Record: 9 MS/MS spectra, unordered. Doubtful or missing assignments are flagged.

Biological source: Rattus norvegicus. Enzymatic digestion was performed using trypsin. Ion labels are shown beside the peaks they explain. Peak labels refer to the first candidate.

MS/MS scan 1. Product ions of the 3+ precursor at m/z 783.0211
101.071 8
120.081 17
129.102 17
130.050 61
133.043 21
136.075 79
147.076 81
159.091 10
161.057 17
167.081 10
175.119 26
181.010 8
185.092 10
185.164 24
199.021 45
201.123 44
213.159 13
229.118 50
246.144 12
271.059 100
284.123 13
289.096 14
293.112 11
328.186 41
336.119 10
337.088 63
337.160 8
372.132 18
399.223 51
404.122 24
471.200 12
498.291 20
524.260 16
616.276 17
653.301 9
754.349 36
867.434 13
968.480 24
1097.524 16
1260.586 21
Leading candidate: no reliable match

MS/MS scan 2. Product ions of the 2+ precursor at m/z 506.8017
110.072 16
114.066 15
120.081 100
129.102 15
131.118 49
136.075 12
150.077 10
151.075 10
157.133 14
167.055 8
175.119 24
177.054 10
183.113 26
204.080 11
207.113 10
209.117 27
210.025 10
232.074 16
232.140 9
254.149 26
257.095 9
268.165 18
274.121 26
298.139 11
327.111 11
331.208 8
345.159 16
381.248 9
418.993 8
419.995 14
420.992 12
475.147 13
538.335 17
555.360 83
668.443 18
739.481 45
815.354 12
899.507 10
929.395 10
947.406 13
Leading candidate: none found

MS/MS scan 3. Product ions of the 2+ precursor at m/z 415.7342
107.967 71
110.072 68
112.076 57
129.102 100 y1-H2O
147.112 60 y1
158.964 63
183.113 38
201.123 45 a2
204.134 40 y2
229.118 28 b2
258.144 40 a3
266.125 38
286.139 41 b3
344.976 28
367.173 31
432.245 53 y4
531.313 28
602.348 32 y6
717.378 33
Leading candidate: DLGLEVGK (confidence 80%)

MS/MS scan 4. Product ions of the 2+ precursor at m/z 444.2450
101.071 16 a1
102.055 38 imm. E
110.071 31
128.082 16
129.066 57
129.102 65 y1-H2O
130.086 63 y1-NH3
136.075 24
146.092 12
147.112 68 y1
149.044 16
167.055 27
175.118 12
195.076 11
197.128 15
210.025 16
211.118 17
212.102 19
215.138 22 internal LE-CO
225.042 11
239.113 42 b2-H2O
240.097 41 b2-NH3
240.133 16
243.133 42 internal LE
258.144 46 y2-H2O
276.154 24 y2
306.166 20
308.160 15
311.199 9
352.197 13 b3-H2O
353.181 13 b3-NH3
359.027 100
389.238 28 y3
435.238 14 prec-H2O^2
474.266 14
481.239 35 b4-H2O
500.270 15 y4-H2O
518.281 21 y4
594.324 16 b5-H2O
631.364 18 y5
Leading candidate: QQLELEK (confidence 95%)

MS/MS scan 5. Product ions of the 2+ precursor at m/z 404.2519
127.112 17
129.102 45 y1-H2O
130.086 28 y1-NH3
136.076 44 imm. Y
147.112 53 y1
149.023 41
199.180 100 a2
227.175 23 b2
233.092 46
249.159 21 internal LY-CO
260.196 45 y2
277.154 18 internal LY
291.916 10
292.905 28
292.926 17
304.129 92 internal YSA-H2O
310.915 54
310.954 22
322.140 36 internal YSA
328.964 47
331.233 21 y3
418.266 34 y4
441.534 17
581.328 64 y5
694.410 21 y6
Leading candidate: ILYSALK (confidence 95%)

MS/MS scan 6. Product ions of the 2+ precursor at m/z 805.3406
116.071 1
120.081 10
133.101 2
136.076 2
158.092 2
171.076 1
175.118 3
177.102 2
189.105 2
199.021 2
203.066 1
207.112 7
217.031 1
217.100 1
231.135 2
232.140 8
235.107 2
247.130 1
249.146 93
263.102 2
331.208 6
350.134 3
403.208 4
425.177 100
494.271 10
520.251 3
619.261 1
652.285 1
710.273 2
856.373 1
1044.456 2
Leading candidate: no reliable match

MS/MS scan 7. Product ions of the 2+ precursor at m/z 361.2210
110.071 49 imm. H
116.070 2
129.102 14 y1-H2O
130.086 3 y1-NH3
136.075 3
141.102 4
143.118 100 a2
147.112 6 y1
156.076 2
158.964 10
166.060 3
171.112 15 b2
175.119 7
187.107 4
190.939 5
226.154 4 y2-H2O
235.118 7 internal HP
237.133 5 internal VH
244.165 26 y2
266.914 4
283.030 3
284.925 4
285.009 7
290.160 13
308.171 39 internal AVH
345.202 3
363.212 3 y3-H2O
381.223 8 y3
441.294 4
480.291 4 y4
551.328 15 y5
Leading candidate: GIAVHPK (confidence 90%)

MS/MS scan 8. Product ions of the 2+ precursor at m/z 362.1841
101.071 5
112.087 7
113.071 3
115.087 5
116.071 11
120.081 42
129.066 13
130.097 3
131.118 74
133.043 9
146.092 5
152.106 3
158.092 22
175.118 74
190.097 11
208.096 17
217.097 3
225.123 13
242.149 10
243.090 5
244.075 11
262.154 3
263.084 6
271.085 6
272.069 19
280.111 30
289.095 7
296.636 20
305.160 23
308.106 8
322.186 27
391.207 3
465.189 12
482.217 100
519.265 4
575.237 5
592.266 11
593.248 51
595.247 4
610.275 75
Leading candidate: no reliable match

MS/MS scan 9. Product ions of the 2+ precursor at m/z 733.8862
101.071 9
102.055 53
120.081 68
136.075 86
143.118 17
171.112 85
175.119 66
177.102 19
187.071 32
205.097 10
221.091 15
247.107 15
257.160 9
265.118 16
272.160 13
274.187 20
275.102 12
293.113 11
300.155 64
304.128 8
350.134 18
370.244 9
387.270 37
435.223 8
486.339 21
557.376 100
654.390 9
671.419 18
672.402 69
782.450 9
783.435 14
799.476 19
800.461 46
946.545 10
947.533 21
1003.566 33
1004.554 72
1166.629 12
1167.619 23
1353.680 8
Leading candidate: no confident match